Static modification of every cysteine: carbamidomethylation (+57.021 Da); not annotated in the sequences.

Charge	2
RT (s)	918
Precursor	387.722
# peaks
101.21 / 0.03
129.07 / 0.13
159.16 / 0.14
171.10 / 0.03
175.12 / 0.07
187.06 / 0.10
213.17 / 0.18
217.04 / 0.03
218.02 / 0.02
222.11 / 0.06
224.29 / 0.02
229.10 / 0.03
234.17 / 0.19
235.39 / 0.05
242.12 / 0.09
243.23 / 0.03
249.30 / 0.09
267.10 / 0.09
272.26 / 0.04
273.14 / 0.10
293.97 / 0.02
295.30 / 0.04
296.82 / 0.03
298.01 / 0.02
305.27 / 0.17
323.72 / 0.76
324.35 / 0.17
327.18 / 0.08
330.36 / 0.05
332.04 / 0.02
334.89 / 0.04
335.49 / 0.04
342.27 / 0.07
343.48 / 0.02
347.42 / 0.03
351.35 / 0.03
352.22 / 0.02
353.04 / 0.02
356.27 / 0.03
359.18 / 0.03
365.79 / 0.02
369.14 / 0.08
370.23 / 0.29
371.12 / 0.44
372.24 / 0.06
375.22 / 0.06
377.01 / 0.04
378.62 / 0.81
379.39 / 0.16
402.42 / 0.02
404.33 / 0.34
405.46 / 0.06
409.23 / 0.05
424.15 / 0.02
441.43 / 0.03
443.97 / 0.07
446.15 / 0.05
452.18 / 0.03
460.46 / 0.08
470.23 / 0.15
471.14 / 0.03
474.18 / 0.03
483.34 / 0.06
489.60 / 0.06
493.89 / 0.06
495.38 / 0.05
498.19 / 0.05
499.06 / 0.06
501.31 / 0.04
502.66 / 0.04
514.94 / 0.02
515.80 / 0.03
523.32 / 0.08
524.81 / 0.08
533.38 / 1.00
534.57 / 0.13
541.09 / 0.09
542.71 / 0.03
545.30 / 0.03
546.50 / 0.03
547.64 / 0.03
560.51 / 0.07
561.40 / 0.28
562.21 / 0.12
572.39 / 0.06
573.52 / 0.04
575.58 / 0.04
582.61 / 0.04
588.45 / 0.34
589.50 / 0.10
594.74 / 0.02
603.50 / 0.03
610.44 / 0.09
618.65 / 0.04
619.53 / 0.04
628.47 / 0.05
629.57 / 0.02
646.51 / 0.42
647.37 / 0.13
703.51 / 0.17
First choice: AGLEVASK (prob. 99%)
PTMs: none; Chemical formula: C33H59N9O12; Calculated mass: 773.4283 Da; Matched intensity: 52%; Cleavages seen: 6 of 7; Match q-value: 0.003; Measured neutral mass: 773.429 Da; Stretches of unproven order: S7-K8
What each peak is:
m/z 101.21: a2+
m/z 129.07: b2+
m/z 234.17: y2+
m/z 242.12: b3+
m/z 305.27: y3+
m/z 323.72: y6++
m/z 371.12: b4+
m/z 372.24: b4+ 13C
m/z 378.62: parent-H2O++
m/z 404.33: y4+
m/z 405.46: y4+ 13C
m/z 470.23: b5+
m/z 471.14: b5+ 13C
m/z 523.32: b6-H2O+
m/z 533.38: y5+
m/z 534.57: y5+ 13C
m/z 610.44: b7-H2O+
m/z 646.51: y6+
m/z 647.37: y6+ 13C
m/z 703.51: y7+

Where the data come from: Experimental condition: organism: bioreactor sludge metagenome; material: anaerobic bioreactor sludge; extract: SDS-PAGE gel fraction, trypsin digest; method: nanoLC-MS/MS, LTQ-Orbitrap. Proteolysis was carried out with trypsin. Frag. method: CID. Fragment masses are of low resolution, good to about 0.5 m/z.